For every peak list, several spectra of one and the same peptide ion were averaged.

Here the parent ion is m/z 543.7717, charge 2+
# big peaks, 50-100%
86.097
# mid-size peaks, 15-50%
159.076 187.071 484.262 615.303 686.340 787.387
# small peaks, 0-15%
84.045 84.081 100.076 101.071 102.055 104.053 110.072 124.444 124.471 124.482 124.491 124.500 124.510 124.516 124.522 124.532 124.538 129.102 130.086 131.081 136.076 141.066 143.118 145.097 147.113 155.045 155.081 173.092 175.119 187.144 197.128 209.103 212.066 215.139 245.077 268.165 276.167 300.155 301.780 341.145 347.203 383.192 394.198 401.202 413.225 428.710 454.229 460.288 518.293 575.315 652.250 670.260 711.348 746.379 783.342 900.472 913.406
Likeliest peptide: GEITAMAHTR 99%
Mods: none | Calculated monoisotopic mass: 1085.5288 Da | Intensity explained: 69% | From protein: Xaa-Pro aminopeptidase (pepP, P15034) | Residues the ladder does not order: G1-E2
Peak annotations:
* 86.097 = imm(L/I)
* 787.387 = y7+
* 686.340 = y6+
* 187.071 = b2+
* 615.303 = y5+
* 159.076 = a2+
* 484.262 = y4+
* 215.139 = internal-IT
* 110.072 = imm(H)
* 175.119 = y1+
* 413.225 = y3+
* 145.097 = internal-TA-CO
* 173.092 = internal-TA
* 300.155 = b3+
* 900.472 = y8+
* 197.128 = internal-IT-H2O
* 187.144 = internal-IT-CO
* 401.202 = b4+
* 84.045 = imm(E-H2O)
* 276.167 = y2+
* 102.055 = imm(E)
* 104.053 = imm(M)
* 209.103 = internal-AH
* 383.192 = b4-H2O+
* 394.198 = y7++
* 155.081 = internal-TA-H2O
* 454.229 = b5-H2O+

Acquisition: Sample source (organism): Escherichia coli. How were the ions fragmented? By HCD.